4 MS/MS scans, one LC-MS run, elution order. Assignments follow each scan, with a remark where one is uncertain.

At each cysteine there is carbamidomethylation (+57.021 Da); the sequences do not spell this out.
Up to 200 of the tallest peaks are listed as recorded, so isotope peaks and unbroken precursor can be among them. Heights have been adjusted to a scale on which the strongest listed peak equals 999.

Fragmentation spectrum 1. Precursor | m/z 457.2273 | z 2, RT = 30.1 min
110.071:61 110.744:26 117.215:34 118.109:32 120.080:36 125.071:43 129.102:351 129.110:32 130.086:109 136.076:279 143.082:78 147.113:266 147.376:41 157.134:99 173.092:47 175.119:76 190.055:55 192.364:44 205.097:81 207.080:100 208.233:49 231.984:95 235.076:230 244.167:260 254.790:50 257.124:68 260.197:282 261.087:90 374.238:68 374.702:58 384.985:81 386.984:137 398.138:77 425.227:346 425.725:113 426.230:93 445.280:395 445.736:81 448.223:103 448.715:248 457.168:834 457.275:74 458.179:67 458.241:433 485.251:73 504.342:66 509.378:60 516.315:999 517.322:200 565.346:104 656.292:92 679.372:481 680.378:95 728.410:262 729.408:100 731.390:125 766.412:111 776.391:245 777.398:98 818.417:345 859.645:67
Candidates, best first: {"M[Oxidation]SYAANLK": "secure"}
Precursor error: +2.8 ppm | Matched intensity: 53% | Bond coverage: 7 of 7 | Protein match: E3 ubiquitin-protein ligase UBR5 (UBR5, O95071)
Interpreted peaks: y1 147.113, y2 260.197, y3 374.238, y4 445.280, y5 516.315, y6 679.372, y7 766.412, b2 235.076, b3 398.138, y1-H2O 129.102, y1-NH3 130.086, y7-H2O(2+) 374.702, a2 207.080, precursor-CH4SO(2+) 425.227, precursor-H2O(2+) 448.223, precursor-NH3(2+) 448.715, int. AA 143.082, int. AAN 257.124, imm. Y 136.076, precursor-CH4SO(2+)+i 425.725, precursor-CH4SO(2+)+2i 426.230, y5+i 517.322, y6+i 680.378

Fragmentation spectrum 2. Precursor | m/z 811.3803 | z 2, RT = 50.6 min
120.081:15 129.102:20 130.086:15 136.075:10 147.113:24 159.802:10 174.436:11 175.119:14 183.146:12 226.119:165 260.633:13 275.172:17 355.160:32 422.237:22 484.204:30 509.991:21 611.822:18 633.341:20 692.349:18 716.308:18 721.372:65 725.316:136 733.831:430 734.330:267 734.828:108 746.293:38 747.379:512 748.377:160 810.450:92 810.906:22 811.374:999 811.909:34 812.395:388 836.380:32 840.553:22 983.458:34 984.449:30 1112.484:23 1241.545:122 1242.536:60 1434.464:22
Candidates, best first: {"[Acetyl]-IPQEEFDGNQFQK": "uncertain", "[Acetyl]-LPQEEFDGNQFQK": "uncertain"}
The sequence fits with Ile and with Leu.
Interpreted peaks (first sequence): y1 147.113, y2 275.172, y3 422.237, y6 721.372, y7 836.380, y8 983.458, y9 1112.484, y10 1241.545, y12(2+) 733.831, y1-H2O 129.102, y1-NH3 130.086, y12-NH3(2+) 725.316, precursor(2+) 811.374, int. PQ 226.119, int. PQE 355.160, int. PQEE 484.204, imm. F 120.081, y12(2+)+i 734.330, y12(2+)+2i 734.828

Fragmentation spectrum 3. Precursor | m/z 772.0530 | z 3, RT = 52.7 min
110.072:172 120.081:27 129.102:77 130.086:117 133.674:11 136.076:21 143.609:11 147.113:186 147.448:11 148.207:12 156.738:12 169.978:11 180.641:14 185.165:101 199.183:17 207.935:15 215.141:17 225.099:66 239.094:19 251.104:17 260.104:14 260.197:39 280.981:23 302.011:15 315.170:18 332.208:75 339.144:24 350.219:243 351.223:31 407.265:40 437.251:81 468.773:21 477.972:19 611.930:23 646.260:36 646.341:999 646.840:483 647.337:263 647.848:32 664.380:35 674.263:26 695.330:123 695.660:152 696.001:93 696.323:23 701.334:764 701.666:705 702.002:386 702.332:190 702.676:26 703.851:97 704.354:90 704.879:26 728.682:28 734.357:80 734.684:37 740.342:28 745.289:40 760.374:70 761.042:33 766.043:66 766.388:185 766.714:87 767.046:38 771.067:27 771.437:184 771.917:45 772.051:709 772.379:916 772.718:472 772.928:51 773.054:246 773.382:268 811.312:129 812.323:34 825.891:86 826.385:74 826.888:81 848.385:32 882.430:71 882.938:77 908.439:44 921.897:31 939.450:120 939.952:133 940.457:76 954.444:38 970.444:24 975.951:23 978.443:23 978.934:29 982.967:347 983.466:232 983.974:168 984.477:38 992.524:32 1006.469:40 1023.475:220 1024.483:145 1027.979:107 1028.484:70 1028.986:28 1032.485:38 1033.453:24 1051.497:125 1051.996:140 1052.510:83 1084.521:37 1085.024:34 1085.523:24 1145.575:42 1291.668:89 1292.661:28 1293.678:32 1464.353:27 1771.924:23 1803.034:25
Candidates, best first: {"LVHSNLEDDPEEIRMEFIK": "secure"}
Precursor error: +2.6 ppm | Matched intensity: 80% | Bond coverage: 12 of 18 | Protein match: Intraflagellar transport protein 22 homolog (IFT22, Q9H7X7)
Interpreted peaks: y1 147.113, y2 260.197, y3 407.265, y7(2+) 468.773, y10 1291.668, y10(2+) 646.341, y11(2+) 703.851, y13(2+) 825.891, y14(2+) 882.430, y15(2+) 939.450, y16(2+) 982.967, y17(2+) 1051.497, y17(3+) 701.334, y18(3+) 734.357, b3 350.219, b4 437.251, b6 664.380, b8 908.439, b9 1023.475, b16(2+) 954.444, b17(2+) 1027.979, b18(2+) 1084.521, y1-H2O 129.102, y1-NH3 130.086, b3-H2O 332.208, a2 185.165, precursor-H2O(3+) 766.043, precursor(3+) 772.051, int. HS 225.099, int. HSN 339.144, imm. H 110.072, imm. F 120.081, b3+i 351.223, y10(2+)+i 646.840, y10(2+)+2i 647.337, y17(3+)+i 701.666, y17(3+)+2i 702.002, y17(3+)+3i 702.332, y11(2+)+i 704.354, precursor(3+)+i 772.379, precursor(3+)+2i 772.718, precursor(3+)+3i 773.054, y13(2+)+i 826.385, y13(2+)+2i 826.888, y14(2+)+i 882.938, y15(2+)+i 939.952, y15(2+)+2i 940.457, y16(2+)+i 983.466, y16(2+)+2i 983.974, y16(2+)+3i 984.477, b9+i 1024.483, b17(2+)+i 1028.484, b17(2+)+2i 1028.986, y17(2+)+i 1051.996, b18(2+)+i 1085.024, b18(2+)+2i 1085.523, y10+i 1292.661

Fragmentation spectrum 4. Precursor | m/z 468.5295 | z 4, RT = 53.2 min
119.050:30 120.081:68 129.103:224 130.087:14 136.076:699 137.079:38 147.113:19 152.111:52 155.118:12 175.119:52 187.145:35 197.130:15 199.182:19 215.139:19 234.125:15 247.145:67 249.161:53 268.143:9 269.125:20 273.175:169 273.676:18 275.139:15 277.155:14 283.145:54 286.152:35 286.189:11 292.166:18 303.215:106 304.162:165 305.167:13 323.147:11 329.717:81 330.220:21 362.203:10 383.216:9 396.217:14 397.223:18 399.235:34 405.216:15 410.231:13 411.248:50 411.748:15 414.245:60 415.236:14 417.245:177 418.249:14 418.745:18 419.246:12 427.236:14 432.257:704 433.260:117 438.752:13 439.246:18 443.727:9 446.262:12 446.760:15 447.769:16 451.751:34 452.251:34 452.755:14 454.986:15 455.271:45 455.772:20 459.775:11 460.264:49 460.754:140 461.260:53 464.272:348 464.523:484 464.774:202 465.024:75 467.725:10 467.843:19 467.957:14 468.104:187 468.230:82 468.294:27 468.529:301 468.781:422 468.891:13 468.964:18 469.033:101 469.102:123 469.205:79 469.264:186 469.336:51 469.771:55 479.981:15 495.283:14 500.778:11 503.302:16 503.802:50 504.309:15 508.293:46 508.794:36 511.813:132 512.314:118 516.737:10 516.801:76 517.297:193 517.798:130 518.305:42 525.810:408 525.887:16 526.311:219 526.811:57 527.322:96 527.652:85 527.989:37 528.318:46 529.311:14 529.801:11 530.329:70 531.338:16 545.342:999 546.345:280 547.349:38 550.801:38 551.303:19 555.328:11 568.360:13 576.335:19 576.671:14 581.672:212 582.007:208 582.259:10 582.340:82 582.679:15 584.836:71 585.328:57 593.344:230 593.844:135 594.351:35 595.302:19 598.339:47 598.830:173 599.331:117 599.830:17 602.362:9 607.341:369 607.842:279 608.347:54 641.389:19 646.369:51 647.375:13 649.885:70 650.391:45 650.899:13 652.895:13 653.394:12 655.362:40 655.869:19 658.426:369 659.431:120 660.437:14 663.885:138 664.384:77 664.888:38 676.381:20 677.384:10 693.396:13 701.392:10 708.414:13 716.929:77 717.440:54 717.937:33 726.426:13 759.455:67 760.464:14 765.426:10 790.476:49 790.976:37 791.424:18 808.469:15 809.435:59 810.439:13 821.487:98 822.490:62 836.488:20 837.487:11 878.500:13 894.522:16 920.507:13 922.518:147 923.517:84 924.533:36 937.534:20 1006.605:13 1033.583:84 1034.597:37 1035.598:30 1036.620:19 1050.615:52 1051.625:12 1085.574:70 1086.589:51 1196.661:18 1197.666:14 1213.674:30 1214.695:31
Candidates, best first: {"KYFQRITLYLIERK": "secure"}
Precursor error: +3.2 ppm | Matched intensity: 71% | Bond coverage: 12 of 13 | Protein match: Interferon alpha-10 (IFNA10, P01566)
Interpreted peaks: y1 147.113, y2 303.215, y2(2+) 152.111, y3 432.257, y4 545.342, y4(2+) 273.175, y5 658.426, y5(2+) 329.717, y6 821.487, y6(2+) 411.248, y11(2+) 716.929, y12(2+) 790.476, y12(3+) 527.322, y13(3+) 581.672, b2 292.166, b5(2+) 362.203, b6 836.488, b6(2+) 418.745, b7 937.534, b8 1050.615, b8(2+) 525.810, b9 1213.674, b9(2+) 607.341, b10(2+) 663.885, y1-H2O 129.103, y1-NH3 130.087, y2-NH3 286.189, y3-H2O 414.245, y3-NH3 415.236, y4-NH3 528.318, b2-NH3 275.139, b6-NH3(2+) 410.231, b7-NH3 920.507, b7-H2O(2+) 460.264, b7-NH3(2+) 460.754, b8-NH3 1033.583, b8-H2O(2+) 516.801, b8-NH3(2+) 517.297, b9-NH3 1196.661, b9-H2O(2+) 598.339, b9-NH3(2+) 598.830, precursor-NH3(4+) 464.272, precursor(4+) 468.529, int. IT-CO 187.145, int. IT-H2O 197.130, int. IT 215.139, int. LY-CO 249.161, int. ER-H2O 268.143, int. LY 277.155, int. ER 286.152, int. IER 399.235, int. YFQR 595.302, imm. F 120.081, imm. Y 136.076, imm. Y+i 137.079, y4(2+)+i 273.676, y5(2+)+i 330.220, y6(2+)+i 411.748, b6(2+)+i 419.246, y3+i 433.260, b7-NH3(2+)+i 461.260, precursor-NH3(4+)+i 464.523, precursor-NH3(4+)+2i 464.774, precursor-NH3(4+)+3i 465.024, precursor(4+)+i 468.781, precursor(4+)+2i 469.033, b8-NH3(2+)+i 517.798, b8(2+)+i 526.311, b8(2+)+2i 526.811, y12(3+)+i 527.652, y12(3+)+2i 527.989, y4+i 546.345, y4+2i 547.349, y13(3+)+i 582.007, y13(3+)+2i 582.340, y13(3+)+3i 582.679, b9-NH3(2+)+i 599.331, b9-NH3(2+)+2i 599.830, b9(2+)+i 607.842, b9(2+)+2i 608.347, y5+i 659.431, y5+2i 660.437, b10(2+)+i 664.384, b10(2+)+2i 664.888, y12(2+)+i 790.976, y6+i 822.490, b6+i 837.487, b8+i 1051.625, b9-NH3+i 1197.666

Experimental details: Sampled organism(s): Homo sapiens. The protease here was trypsin. The peptide ions were fragmented by HCD.